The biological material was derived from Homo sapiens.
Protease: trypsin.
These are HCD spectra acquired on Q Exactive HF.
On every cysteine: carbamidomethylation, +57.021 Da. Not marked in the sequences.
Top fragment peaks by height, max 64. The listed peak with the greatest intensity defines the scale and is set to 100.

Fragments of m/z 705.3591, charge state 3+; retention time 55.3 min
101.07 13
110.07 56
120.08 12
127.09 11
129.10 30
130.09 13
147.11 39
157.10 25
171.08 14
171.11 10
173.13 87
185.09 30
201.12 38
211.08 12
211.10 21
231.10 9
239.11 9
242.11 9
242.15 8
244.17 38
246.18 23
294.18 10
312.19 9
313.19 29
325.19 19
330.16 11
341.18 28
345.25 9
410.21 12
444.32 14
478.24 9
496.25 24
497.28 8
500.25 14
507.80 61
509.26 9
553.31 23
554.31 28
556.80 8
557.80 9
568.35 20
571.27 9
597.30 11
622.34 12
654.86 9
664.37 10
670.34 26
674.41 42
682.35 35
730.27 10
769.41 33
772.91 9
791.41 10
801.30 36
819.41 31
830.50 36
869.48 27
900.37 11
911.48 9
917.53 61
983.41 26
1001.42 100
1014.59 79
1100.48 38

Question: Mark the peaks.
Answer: 1001.42 b10 | 173.13 y3++ | 1014.59 y10 | 917.53 y9 | 507.80 y10++ | 110.07 immonium H | 674.41 y6 | 147.11 y1 | 201.12 b2 | 1100.48 b11 | 244.17 a3 | 830.50 y8 | 129.10 y1-H2O | 185.09 internal-PS | 341.18 b4-H2O | 983.41 b10-H2O | 157.10 internal-GV | 496.25 b5 | 246.18 y2 | 444.32 y4 | 130.09 y1-NH3 | 330.16 internal-VTE | 597.30 b6 | 171.11 internal-VA | 345.25 y3 | 239.11 internal-HT | 242.11 internal-PSG | 571.27 internal-PSGVTE | 231.10 internal-TE | 478.24 b5-H2O

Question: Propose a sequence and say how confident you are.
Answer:
1. TVASHTSDSDVPSGVTEVVVK (0.99)

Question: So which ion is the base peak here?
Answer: m/z 1001.42 = b10; the first 10 residues (TVASHTSDSD), charge 1+.